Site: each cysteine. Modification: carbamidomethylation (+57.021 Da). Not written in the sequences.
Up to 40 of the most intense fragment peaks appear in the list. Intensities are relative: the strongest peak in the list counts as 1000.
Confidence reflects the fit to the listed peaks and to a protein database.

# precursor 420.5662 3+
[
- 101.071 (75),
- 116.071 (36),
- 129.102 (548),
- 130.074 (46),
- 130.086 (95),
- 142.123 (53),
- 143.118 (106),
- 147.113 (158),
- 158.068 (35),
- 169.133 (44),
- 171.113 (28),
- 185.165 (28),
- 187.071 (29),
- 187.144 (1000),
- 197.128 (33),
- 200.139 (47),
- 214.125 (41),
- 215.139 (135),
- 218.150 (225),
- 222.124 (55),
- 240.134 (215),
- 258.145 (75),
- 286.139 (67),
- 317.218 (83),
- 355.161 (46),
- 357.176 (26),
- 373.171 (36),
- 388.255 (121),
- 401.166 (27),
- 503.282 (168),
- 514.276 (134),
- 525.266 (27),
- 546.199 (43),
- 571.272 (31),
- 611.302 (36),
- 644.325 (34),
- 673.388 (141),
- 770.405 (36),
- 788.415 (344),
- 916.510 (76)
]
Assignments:
* 147.113 = y1 +K
* 218.150 = y2 +A
* 388.255 = y4 +VA
* 916.510 = y10
* 215.139 = b2 +TI
* 129.102 = y1-H2O
* 130.086 = y1-NH3
* 200.139 = y2-H2O
* 514.276 = y11-H2O 2+
* 197.128 = b2-H2O
* 611.302 = b6-H2O
* 187.144 = a2
* 143.118 = internal VA-CO
* 171.113 = internal VA
* 187.071 = internal EG
* 286.139 = internal EGV
* 373.171 = internal GVES
Matches:
1. TIEGVESVGVAAK, 90%
Modified residues: none
Molecular formula: C54H94N14O20
Neutral mass: 1258.677 Da
Stretches of unproven order: T1-I2, G4-G9, V10-A11

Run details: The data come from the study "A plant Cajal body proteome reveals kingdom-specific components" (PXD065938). In terms of species, the sample is from Nicotiana benthamiana. Sample conditions: material: leaf; extract: streptavidin-enriched biotinylated proteins; treatment: biotin labelling; method: Q Exactive HF, top7; pooled peak list. The proteins were cleaved with trypsin. Multiply charged fragments may be listed at their singly charged m/z, since the data were charge-deconvoluted.